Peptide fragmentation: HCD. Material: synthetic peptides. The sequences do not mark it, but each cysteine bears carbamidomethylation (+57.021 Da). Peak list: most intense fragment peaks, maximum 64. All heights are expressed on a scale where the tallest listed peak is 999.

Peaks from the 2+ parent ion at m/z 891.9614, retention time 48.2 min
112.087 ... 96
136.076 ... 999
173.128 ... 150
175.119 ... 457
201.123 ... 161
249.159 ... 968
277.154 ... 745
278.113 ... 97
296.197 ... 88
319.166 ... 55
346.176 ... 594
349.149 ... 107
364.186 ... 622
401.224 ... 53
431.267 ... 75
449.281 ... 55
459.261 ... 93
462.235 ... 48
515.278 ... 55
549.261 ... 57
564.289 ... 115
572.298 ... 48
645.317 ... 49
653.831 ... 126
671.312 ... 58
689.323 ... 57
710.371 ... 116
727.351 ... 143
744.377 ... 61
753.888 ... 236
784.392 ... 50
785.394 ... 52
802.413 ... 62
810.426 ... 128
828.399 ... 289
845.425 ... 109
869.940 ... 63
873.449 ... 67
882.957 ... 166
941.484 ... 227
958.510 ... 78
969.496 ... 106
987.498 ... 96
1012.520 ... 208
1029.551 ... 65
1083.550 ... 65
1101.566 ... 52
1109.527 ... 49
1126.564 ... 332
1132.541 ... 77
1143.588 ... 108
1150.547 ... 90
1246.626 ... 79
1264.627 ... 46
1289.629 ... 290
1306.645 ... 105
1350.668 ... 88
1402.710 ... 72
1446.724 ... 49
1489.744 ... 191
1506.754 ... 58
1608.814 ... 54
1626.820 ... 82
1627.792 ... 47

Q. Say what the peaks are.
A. immonium R-NH3 112.09, immonium Y 136.08, int LS-CO 173.13, y1 175.12, int LS 201.12, a2 249.16, b2 277.15, int YN 278.11, b3-H2O 346.18, int YNA 349.15, b3 364.19, y3-NH3 401.22, b4-H2O 459.26, int LYNA 462.24, y8²⁺ 515.28, y4-NH3 564.29, y9²⁺ 572.30, y10-NH3²⁺ 645.32, y10²⁺ 653.83, y11²⁺ 710.37, y5-NH3 727.35, y5 744.38, y12²⁺ 753.89, y13²⁺ 810.43, y6-NH3 828.40, y6 845.43, precursor-H2O²⁺ 882.96, y7-NH3 941.48, y7 958.51, y8-NH3 1012.52, y8 1029.55, y9-NH3 1126.56, y9 1143.59, y10-NH3 1289.63, y10 1306.65, y11-NH3 1402.71, y12-NH3 1489.74, b13 1608.81

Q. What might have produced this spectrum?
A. YLSLYNALTYYSRR
Estimated probability: 99%

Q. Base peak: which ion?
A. m/z 136.076 is labelled immonium Y, which refers to the immonium ion of tyrosine.

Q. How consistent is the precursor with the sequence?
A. The m/z should be 891.9623 in theory, so the error is -1.0 ppm.